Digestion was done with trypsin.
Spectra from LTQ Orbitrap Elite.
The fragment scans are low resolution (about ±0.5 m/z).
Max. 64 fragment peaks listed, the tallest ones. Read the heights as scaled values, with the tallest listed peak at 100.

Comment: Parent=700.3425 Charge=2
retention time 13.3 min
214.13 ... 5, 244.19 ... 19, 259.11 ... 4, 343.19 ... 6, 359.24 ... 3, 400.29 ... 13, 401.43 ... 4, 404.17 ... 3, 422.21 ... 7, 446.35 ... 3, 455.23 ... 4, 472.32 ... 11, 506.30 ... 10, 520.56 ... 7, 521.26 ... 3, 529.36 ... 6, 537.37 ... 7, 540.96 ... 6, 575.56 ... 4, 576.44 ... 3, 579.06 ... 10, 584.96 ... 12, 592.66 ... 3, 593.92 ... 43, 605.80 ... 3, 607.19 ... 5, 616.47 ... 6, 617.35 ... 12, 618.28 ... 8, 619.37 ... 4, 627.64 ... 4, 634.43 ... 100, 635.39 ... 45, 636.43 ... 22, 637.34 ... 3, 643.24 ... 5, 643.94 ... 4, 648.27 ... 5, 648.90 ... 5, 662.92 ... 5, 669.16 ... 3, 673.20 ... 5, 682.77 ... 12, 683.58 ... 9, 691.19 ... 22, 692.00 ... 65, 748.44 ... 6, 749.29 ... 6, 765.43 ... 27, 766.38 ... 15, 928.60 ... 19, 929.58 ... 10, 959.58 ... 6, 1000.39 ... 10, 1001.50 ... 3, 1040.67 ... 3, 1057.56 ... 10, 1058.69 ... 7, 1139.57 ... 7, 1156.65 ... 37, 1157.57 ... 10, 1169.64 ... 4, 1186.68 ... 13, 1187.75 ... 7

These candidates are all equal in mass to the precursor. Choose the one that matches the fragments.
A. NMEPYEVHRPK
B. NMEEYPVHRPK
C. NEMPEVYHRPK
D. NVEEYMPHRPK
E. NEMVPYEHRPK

D (NVEEYMPHRPK).

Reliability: 99%
Peak labels: {"b2": 214.13, "y2": 244.19, "b3": 343.19, "y3": 400.29, "y3 13C": 401.43, "b4-NH3": 455.23, "b4": 472.32, "y8++": 529.36, "y4": 537.37, "b9++": 579.06, "y9-H2O++": 584.96, "y9++": 593.92, "y5-H2O": 616.47, "b5-H2O or y5-NH3": 617.35, "y5": 634.43, "precursor-H2O++": 691.19, "b6-NH3": 749.29, "y6": 765.43, "y7": 928.60, "y7 13C": 929.58, "b8": 1000.39, "b8 13C": 1001.50, "y8-NH3": 1040.67, "y8": 1057.56, "y8 13C": 1058.69, "b9-NH3": 1139.57, "b9": 1156.65, "b9 13C": 1157.57, "y9-NH3": 1169.64, "y9": 1186.68, "y9 13C": 1187.75}